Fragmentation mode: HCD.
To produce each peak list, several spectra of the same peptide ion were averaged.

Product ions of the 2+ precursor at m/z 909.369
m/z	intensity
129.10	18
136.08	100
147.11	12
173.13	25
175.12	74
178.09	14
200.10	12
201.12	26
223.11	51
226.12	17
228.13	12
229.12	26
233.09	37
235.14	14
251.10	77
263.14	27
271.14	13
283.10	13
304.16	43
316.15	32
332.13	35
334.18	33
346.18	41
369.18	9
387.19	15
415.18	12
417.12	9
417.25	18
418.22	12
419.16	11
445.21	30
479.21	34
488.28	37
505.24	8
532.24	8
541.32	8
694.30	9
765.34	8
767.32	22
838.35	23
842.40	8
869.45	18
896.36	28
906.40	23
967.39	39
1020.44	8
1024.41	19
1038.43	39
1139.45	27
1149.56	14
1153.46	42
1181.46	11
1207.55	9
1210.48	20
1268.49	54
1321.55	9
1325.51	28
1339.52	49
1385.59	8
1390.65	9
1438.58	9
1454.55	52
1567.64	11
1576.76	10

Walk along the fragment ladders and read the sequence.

The precursor at m/z 909.369, charge 2+, has a neutral mass of 1816.723 Da.

y ladder as read from the C-terminus, with water plus a proton (19.018) as the base:
y1 175.12: +156.10 = R
y2 304.16: +129.04 = E
y3 417.25: +113.09 = L/I
y4 488.28: +71.03 = A
y5 896.36: +408.08 = C(+305.07)
y6 967.39: +71.03 = A
y7 1038.43: +71.04 = A
y8 1153.46: +115.03 = D
y9 1268.49: +115.03 = D
y10 1339.52: +71.03 = A
y11 1454.55: +115.03 = D
y12 1567.64: +113.09 = L/I
Delta mass, final y ion to intact peptide (MH+): 250.09 = a mass that would fit C + F, or S + Y

Starting from a proton (1.007), the b series reads from the N-terminus:
b2 251.10: +250.09 = a mass that would fit C + F, or S + Y
b4 479.21: +228.11 = a mass that would fit D + L/I, or E + V, or M + P

Reading, N- to C-terminus: (250.09 Da)LDADDAAC[+305.0682]ALER (unresolved stretches are given as masses). I and L are not distinguished.

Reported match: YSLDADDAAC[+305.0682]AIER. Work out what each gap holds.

The gap of 250.09 is YS, calculated 250.095.
Total: 1816.724 Da calculated, 1816.723 Da from the precursor.

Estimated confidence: 99%
Explained peaks:
| m/z | ion |
|---|---|
| 136.08 | imm(Y) |
| 173.13 | int. SL-CO |
| 175.12 | y1 |
| 201.12 | int. SL |
| 223.11 | a2 |
| 229.12 | int. LD |
| 233.09 | b2-H2O |
| 251.10 | b2 |
| 304.16 | y2 |
| 316.15 | int. SLD |
| 346.18 | b3-H2O |
| 387.19 | int. SLDA |
| 415.18 | int. LDAD |
| 417.12 | int. DADD |
| 417.25 | y3 |
| 479.21 | b4 |
| 488.28 | y4 |
| 532.24 | b5-H2O |
| 896.36 | y5 |
| 967.39 | y6 |
| 1038.43 | y7 |
| 1153.46 | y8 |
| 1268.49 | y9 |
| 1339.52 | y10 |
| 1454.55 | y11 |
| 1567.64 | y12 |